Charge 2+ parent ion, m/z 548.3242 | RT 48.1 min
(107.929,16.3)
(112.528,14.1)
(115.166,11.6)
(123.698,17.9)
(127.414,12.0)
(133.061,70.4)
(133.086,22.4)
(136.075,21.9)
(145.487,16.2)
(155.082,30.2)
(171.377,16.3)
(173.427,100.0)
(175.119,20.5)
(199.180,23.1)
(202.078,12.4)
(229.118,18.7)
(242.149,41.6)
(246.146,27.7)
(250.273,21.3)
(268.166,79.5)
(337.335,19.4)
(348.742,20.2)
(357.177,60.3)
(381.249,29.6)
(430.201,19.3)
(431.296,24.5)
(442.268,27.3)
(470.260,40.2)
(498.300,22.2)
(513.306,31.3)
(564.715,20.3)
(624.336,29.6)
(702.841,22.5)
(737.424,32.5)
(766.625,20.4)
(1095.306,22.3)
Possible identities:
1) LQDILPGIIN, very strong
Elemental formula: C50H86N12O15
Monoisotopic mass: 1094.6336 Da
Mass error: +0.3 ppm
Intensity explained: 44%
Bonds covered: 7 of 9
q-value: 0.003
Neutral mass: 1094.634 Da
Order taken from the database: L1-Q2, P6-G7
Identified fragments:
(107.929,16.3) [none]
(112.528,14.1) [none]
(115.166,11.6) [none]
(123.698,17.9) [none]
(127.414,12.0) [none]
(133.061,70.4) [y1]
(133.086,22.4) [none]
(136.075,21.9) [none]
(145.487,16.2) [none]
(155.082,30.2) [none]
(171.377,16.3) [none]
(173.427,100.0) [none]
(175.119,20.5) [none]
(199.180,23.1) [none]
(202.078,12.4) [none]
(229.118,18.7) [y2-NH3]
(242.149,41.6) [b2]
(246.146,27.7) [y2]
(250.273,21.3) [none]
(268.166,79.5) [internal LPG]
(337.335,19.4) [none]
(348.742,20.2) [none]
(357.177,60.3) [b3]
(381.249,29.6) [internal ILPG]
(430.201,19.3) [none]
(431.296,24.5) [none]
(442.268,27.3) [a4]
(470.260,40.2) [b4]
(498.300,22.2) [none]
(513.306,31.3) [y5]
(564.715,20.3) [none]
(624.336,29.6) [none]
(702.841,22.5) [none]
(737.424,32.5) [b7]
(766.625,20.4) [none]
(1095.306,22.3) [none]

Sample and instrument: Cleavage enzyme: trypsin. Fragmentation by HCD; spectra measured on Orbitrap Fusion.